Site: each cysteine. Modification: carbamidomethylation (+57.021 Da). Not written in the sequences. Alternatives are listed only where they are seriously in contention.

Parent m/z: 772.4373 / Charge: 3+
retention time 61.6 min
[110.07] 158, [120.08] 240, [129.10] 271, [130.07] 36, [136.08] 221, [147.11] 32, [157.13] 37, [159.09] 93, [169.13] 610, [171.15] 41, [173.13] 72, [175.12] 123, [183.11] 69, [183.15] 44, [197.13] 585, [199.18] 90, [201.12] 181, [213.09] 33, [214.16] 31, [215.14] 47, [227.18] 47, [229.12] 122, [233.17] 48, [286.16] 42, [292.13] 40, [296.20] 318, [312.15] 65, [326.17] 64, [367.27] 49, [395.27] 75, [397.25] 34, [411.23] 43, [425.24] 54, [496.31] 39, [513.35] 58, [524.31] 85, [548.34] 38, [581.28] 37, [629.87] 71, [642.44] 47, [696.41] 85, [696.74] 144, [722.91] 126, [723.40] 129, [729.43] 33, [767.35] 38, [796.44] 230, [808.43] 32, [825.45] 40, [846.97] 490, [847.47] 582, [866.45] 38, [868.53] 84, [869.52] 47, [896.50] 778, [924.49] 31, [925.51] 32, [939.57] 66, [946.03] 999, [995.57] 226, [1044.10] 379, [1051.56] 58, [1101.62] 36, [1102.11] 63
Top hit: LDPVVVTFWYRAPELLLGAR
Conf.: 99%
Cleavages seen: 13 of 19
Stretches of unproven order: L1-D2, P13-E14, L15-A19
Fragment matches: 946.03 is y16^2, 896.50 is y15^2, 169.13 is int(PV-CO), 197.13 is int(PV), 847.47 is y14^2 13C, 846.97 is y14^2, 1044.10 is y18^2, 296.20 is int(PVV), 120.08 is Imm-F, 796.44 is y13^2, 995.57 is y17^2, 136.08 is Imm-Y, 201.12 is a2, 722.91 is y12^2, 175.12 is y1, 229.12 is b2, 159.09 is Imm-W, 199.18 is int(LL-CO), 524.31 is b5, 868.53 is y8, 395.27 is int(PVVV), 629.87 is y11^2, 939.57 is y9, 312.15 is int(DPV), 326.17 is b3, 425.24 is b4, 642.44 is y6, 227.18 is int(LL), 411.23 is int(DPVV), 286.16 is y3-NH3, 496.31 is a5, 548.34 is y10^2, 397.25 is a4, 213.09 is int(DP)

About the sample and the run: Origin (species): Homo sapiens. Fragmented using HCD.